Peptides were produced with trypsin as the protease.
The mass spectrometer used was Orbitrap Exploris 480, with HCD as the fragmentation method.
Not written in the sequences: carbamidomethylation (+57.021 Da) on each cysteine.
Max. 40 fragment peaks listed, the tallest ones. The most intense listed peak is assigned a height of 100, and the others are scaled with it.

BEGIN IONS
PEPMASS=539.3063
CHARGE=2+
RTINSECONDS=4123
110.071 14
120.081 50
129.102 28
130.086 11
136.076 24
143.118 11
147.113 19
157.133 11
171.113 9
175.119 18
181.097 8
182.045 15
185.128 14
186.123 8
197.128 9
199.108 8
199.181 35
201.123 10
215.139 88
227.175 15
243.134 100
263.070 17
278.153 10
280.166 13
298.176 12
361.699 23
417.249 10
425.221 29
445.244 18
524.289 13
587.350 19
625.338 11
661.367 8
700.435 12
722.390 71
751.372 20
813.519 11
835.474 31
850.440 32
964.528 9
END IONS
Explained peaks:
* 120.081 = imm. F
* 129.102 = y1-18
* 130.086 = y1-17
* 147.113 = y1
* 171.113 = internal PT-28
* 181.097 = internal PT-18
* 199.108 = internal PT
* 201.123 = internal TV
* 215.139 = a2
* 243.134 = b2
* 278.153 = y2
* 280.166 = internal PTV-18
* 298.176 = internal PTV
* 361.699 = y6^2
* 425.221 = y3
* 445.244 = internal PTVF
* 524.289 = y4
* 625.338 = y5
* 722.390 = y6
* 835.474 = y7
Putative peptide: LELPTVFMK
Assignment confidence: 99%
Mods: none
Calculated mass: 1076.5940 Da
Intensity explained: 64%
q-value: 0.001
Precursor neutral mass: 1076.598 Da